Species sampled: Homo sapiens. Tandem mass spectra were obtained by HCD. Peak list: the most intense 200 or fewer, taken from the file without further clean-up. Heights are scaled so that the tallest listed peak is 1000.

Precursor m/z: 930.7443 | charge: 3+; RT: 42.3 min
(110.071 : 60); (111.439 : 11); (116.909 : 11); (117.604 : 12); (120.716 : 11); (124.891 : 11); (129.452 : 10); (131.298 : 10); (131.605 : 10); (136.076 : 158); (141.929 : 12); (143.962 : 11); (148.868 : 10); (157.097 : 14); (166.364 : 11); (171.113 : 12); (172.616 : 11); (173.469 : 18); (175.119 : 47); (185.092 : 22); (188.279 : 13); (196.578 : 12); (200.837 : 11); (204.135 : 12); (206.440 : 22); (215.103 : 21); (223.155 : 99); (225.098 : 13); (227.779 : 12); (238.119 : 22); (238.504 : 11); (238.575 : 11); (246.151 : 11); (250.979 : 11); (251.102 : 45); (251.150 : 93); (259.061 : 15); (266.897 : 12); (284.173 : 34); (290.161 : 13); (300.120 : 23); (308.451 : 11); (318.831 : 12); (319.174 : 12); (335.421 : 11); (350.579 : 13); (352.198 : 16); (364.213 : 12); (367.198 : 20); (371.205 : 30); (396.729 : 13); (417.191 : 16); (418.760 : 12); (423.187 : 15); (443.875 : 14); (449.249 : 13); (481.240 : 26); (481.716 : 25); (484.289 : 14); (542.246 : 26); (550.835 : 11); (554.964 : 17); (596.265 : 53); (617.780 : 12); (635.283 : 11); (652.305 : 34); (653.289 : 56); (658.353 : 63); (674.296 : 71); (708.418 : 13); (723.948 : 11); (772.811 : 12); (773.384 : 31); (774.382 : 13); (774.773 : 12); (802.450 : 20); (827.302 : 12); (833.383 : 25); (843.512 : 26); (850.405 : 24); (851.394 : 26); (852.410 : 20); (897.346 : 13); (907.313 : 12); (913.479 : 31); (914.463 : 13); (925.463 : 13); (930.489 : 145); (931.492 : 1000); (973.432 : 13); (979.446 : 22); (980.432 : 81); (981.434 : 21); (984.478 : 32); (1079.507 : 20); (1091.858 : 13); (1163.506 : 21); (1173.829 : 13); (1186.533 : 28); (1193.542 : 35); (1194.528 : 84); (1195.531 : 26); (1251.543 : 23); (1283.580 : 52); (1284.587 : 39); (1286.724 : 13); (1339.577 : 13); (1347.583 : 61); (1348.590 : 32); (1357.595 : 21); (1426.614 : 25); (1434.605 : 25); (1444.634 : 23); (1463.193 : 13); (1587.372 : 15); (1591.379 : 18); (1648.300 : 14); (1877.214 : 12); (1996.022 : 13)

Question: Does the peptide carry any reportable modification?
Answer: Yes, modified as follows: oxidation on M17.

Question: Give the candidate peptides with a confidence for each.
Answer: HITENGPTEVDYSPSDM[+15.9949]QDSSLSHK
Certainty: 99%

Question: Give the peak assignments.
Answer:
284.17,y2
371.21,y3
484.29,y4
658.35,y6
773.38,y7
1163.51,y10
1347.58,y12
674.30,y12 2+
1434.61,y13
251.15,b2
352.20,b3
481.24,b4
652.31,b6
850.41,b8
979.45,b9
1193.54,b11
984.48,y9-CH4SO
1186.53,y11-CH4SO
1283.58,y12-CH4SO
635.28,b6-NH3
833.38,b8-NH3
417.19,b8-NH3 2+
481.72,b9-NH3 2+
1339.58,b12-NH3
1426.61,b13-NH3
223.16,a2
157.10,int(SP-CO)
185.09,int(SP)
215.10,int(VD)
225.10,int(SH)
251.10,int(YS)
300.12,int(PSD)
542.25,int(PTEVD)
110.07,H immonium
136.08,Y immonium
774.38,y7 iso1
1284.59,y12-CH4SO iso1
1348.59,y12 iso1

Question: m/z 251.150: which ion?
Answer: What appears at m/z 251.150 is b2, namely the first 2 residues (HI), charge 1+.

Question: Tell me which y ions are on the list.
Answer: y2, y3, y4, y6, y7, y10, y12 and y13.